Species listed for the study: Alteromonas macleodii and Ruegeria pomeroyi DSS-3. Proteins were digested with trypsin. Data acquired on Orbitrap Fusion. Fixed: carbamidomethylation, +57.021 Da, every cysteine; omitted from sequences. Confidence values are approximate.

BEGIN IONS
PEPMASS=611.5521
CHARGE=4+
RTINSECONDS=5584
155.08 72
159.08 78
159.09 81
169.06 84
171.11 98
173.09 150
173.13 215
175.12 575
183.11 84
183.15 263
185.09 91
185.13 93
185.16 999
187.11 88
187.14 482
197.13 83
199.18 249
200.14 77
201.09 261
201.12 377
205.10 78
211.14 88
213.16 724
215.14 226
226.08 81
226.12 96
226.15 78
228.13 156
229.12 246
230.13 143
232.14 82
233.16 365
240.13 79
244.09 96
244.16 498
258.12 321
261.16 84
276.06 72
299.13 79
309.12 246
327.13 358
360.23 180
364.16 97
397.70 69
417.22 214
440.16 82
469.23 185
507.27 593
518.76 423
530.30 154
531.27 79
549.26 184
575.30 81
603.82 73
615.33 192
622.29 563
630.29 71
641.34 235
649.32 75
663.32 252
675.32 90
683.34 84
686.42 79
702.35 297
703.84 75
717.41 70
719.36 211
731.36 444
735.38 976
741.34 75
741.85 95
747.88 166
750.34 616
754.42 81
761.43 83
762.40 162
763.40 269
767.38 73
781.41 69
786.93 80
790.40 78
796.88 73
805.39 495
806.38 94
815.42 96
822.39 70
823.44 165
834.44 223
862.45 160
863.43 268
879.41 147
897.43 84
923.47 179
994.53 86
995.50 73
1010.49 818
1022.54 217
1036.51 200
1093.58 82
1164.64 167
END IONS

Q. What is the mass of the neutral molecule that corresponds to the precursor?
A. Neutral mass = 4 × (m/z − 1.00728) = 2442.179 Da.

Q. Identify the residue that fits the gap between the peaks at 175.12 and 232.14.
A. A gap of 57.02 fits glycine (G), residue mass 57.02.

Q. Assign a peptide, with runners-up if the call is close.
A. ISDKHPGAMVLGCDQVLDFQGR
Reliability: 99%

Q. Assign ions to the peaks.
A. 175.12 y(1)+ | 232.14 y(2)+ | 507.27 y(4)+ | 622.29 y(5)+ | 834.44 y(7)+ | 201.12 b(2)+ | 735.38 b(7)+ | 469.23 b(9)++ | 1036.51 b(10)+ | 518.76 b(10)++ | 575.30 b(11)++ | 603.82 b(12)++ | 741.34 b(14)++ | 183.11 b(2)-H2O+ | 675.32 b(13)-NH3++ | 173.13 a(2)+ | 226.12 PGA internal | 741.85 b(14)++ iso1

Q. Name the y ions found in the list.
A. y1, y2, y4, y5 and y7.

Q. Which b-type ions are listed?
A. b2, b7, b9, b10, b11, b12 and b14.